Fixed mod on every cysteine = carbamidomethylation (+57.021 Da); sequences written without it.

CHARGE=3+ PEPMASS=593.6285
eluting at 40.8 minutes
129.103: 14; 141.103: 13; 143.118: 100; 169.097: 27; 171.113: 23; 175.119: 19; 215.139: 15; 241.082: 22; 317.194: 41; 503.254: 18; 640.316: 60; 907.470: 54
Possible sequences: {"AVQEELSDPAVHADAAR": "90%"}
Formula: C74H119N23O28
Monoisotopic mass: 1777.8595 Da
Mass error: +2.3 ppm
Explained intensity: 87%
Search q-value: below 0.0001
From protein: Peptide chain release factor 1 (prfA, A0A4Y3QGY8)
Location: 19-35
Precursor neutral mass: 1777.864 Da
Residues whose order the peaks leave open: A1-V2, Q3-D8, P9-V11, A13-D14
Identified fragments: PA-CO internal 141.103, a2 143.118, PA internal 169.097, b2 171.113, y1 175.119, y3 317.194, y5 503.254, y6 640.316, y9 907.470

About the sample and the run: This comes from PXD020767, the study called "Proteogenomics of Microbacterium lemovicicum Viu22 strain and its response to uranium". The sample material stems from Microbacterium sp. LEw-1055. Experimental condition: strain: Viu22. Enzyme: trypsin. The mass spectrometer was Q Exactive HF.